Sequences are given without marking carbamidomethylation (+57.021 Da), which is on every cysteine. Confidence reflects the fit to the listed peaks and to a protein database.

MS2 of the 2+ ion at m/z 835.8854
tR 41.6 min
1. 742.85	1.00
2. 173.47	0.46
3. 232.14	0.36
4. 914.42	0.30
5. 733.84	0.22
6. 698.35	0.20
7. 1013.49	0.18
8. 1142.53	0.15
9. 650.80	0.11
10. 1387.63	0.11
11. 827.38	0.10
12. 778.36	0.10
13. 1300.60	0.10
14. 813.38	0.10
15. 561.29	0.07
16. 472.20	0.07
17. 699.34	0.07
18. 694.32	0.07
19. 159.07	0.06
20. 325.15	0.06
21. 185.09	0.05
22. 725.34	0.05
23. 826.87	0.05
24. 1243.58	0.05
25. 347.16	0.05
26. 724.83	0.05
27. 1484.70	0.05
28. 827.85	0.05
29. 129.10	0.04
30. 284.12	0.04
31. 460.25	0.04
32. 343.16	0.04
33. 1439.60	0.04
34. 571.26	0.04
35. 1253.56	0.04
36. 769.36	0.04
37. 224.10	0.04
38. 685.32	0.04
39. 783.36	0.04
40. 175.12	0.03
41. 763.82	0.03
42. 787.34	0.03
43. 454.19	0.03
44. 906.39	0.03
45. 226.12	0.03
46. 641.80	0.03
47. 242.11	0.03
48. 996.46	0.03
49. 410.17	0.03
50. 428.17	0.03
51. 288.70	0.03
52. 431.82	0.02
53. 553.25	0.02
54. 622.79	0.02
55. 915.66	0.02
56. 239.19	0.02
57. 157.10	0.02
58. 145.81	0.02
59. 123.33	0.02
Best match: DAPSGTEVTDHTLDGR
Probability: 99%
Mods: none
Calculated monoisotopic mass: 1669.7544 Da
Error: +1.1 ppm
Bonds covered: 15 of 15
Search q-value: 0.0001
Neutral mass: 1669.756 Da
Order taken from the database: none
Fragment matches:
1. 742.85	1.00 y_14 2+
2. 173.47	0.46 ?
3. 232.14	0.36 y_2
4. 914.42	0.30 y_8
5. 733.84	0.22 y_14-H2O 2+
6. 698.35	0.20 y_6
7. 1013.49	0.18 y_9
8. 1142.53	0.15 y_10
9. 650.80	0.11 y_12 2+
10. 1387.63	0.11 y_13
11. 827.38	0.10 precursor-H2O 2+ 13C
12. 778.36	0.10 y_15 2+
13. 1300.60	0.10 y_12
14. 813.38	0.10 y_7
15. 561.29	0.07 y_5
16. 472.20	0.07 internal PSGTE
17. 699.34	0.07 ?
18. 694.32	0.07 y_13 2+
19. 159.07	0.06 a_2
20. 325.15	0.06 ?
21. 185.09	0.05 internal PS
22. 725.34	0.05 ?
23. 826.87	0.05 precursor-H2O 2+
24. 1243.58	0.05 y_11
25. 347.16	0.05 y_3
26. 724.83	0.05 ?
27. 1484.70	0.05 y_14
28. 827.85	0.05 ?
29. 129.10	0.04 ?
30. 284.12	0.04 b_3
31. 460.25	0.04 y_4
32. 343.16	0.04 internal PSGT
33. 1439.60	0.04 b_14
34. 571.26	0.04 internal PSGTEV
35. 1253.56	0.04 ?
36. 769.36	0.04 y_15-H2O 2+
37. 224.10	0.04 internal PSG-H2O
38. 685.32	0.04 y_13-H2O 2+
39. 783.36	0.04 ?
40. 175.12	0.03 y_1
41. 763.82	0.03 ?
42. 787.34	0.03 ?
43. 454.19	0.03 ?
44. 906.39	0.03 ?
45. 226.12	0.03 ?
46. 641.80	0.03 y_12-H2O 2+
47. 242.11	0.03 internal PSG
48. 996.46	0.03 y_9-NH3
49. 410.17	0.03 b_5-H2O
50. 428.17	0.03 b_5
51. 288.70	0.03 ?
52. 431.82	0.02 ?
53. 553.25	0.02 ?
54. 622.79	0.02 ?
55. 915.66	0.02 ?
56. 239.19	0.02 ?
57. 157.10	0.02 internal PS-CO
58. 145.81	0.02 ?
59. 123.33	0.02 ?

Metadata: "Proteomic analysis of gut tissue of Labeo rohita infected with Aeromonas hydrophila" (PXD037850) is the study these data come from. The analysed material came from Labeo rohita. The sample: material: intestine tissue; treatment: vehicle (PBS injection); time: 48 hours post infection. Digestion was done with trypsin. These are HCD spectra acquired on Orbitrap Fusion.